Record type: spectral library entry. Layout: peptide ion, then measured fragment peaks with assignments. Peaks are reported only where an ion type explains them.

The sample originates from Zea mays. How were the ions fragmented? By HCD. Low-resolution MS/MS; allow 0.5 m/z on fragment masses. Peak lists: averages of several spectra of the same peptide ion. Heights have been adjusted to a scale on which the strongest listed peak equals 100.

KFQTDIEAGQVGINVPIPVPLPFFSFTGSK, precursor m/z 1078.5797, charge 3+
(129.07,19) [y1-H2O],(392.21,15) [y4],(487.20,13) [b4-H2O],(509.37,67) [y9²⁺],
(539.31,16) [y5],(609.50,19) [b11²⁺],(626.31,26) [y6],(637.90,27) [b12²⁺],
(712.46,17) [y13²⁺],(733.36,32) [b6],(734.37,17) [b6 M+1],(751.60,16) [b14²⁺],
(773.34,17) [y7],(801.07,81) [b15²⁺],(817.72,18) [y15²⁺],(862.38,37) [b7],
(933.50,18) [b8],(990.45,16) [b9],(1017.43,89) [y9],(1018.46,69) [y9 M+1],
(1118.47,34) [b10],(1119.46,19) [b10 M+1],(1217.70,32) [b11],(1227.61,97) [y11],
(1228.59,70) [y11 M+1],(1274.64,24) [b12],(1326.71,15) [y12],(1387.66,15) [b13],
(1423.72,100) [y13],(1424.72,46) [y13 M+1],(1633.91,55) [y15],(1634.81,58) [y15 M+1]
Confidence: very strong

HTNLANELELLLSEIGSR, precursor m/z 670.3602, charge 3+
(175.13,11) [y1],(239.20,3) [b2],(262.18,10) [y2],(302.21,7) [y3-NH3],
(319.23,20) [y3],(353.21,4) [b3],(390.90,20) [b7²⁺],(415.38,8) [y4-NH3],
(432.33,37) [y4],(433.38,7) [y4 M+1],(447.39,15) [b8²⁺],(466.32,11) [b4],
(467.32,4) [b4 M+1],(511.96,21) [b9²⁺],(519.40,3) [b5-H2O],(537.39,19) [b5],
(538.34,5) [b5 M+1],(543.35,4) [y5-H2O],(561.40,30) [y5],(562.36,7) [y5 M+1],
(568.51,9) [b10²⁺],(630.44,6) [y6-H2O],(634.43,3) [b6-NH3],(648.45,100) [y6],
(649.44,28) [y6 M+1],(651.42,16) [b6],(652.40,7) [b6 M+1],(743.55,8) [y7-H2O],
(761.56,94) [y7],(762.52,39) [y7 M+1],(780.48,60) [b7],(781.47,21) [b7 M+1],
(856.61,4) [y8-H2O],(874.59,42) [y8],(893.58,20) [b8],(894.54,8) [b8 M+1],
(987.67,20) [y9],(988.64,10) [y9 M+1],(1004.58,7) [b9-H2O],(1005.58,8) [b9-NH3],
(1006.57,4) [b9-NH3 M+1],(1022.60,94) [b9],(1023.58,40) [b9 M+1],(1116.74,14) [y10],
(1135.68,44) [b10],(1136.66,21) [b10 M+1],(1230.79,3) [b11-H2O],(1248.77,11) [b11],
(1249.76,7) [b11 M+1]
Confidence: very strong

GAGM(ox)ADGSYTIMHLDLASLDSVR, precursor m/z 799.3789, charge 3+
(186.15,38) [b3],(361.28,40) [y3],(409.29,7) [y11³⁺],(613.57,34) [y11²⁺],
(658.46,23) [y6-H2O],(676.50,30) [y6],(860.56,36) [y8],(861.56,15) [y8 M+1],
(910.90,14) [y16²⁺],(939.77,76) [y17²⁺],(975.60,68) [y9],(976.58,37) [y9 M+1],
(1018.54,9) [b20²⁺],(1032.81,100) [y19²⁺],(1088.67,60) [y10],(1089.69,36) [y10 M+1],
(1134.71,11) [y21²⁺],(1225.70,55) [y11],(1226.73,27) [y11 M+1],(1356.79,47) [y12],
(1357.80,25) [y12 M+1],(1469.88,12) [y13],(1570.92,7) [y14]
Confidence: very strong